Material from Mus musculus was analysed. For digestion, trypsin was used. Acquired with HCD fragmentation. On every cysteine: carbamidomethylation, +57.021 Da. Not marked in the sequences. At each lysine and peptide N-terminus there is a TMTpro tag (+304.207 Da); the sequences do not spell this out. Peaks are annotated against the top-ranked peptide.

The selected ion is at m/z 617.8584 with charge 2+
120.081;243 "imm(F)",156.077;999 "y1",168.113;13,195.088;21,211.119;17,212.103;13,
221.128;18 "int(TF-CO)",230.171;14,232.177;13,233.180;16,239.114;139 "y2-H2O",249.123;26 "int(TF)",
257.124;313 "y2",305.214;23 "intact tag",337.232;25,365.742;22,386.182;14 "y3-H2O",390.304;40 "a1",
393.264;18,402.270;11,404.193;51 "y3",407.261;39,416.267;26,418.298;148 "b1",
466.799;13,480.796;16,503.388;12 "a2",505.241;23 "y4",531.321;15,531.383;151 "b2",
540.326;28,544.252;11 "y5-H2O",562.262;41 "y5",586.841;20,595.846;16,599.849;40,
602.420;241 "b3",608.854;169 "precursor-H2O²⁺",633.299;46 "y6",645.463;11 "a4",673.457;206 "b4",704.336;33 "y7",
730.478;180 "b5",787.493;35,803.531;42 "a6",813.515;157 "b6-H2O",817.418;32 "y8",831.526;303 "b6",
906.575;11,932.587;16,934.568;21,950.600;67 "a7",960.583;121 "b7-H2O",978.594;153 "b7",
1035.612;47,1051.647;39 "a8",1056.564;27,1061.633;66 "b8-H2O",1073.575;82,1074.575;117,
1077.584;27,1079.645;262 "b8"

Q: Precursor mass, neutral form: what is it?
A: Multiplying (m/z − 1.00728) by 2 gives a neutral mass of 1233.702 Da.

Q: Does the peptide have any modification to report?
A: No, none.

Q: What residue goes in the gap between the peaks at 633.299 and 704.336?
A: Between the peaks lies a gap of 71.037, matching alanine (A), for which the residue mass is 71.037.

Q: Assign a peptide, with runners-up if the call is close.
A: {"LLAAGTFTH": "99%"}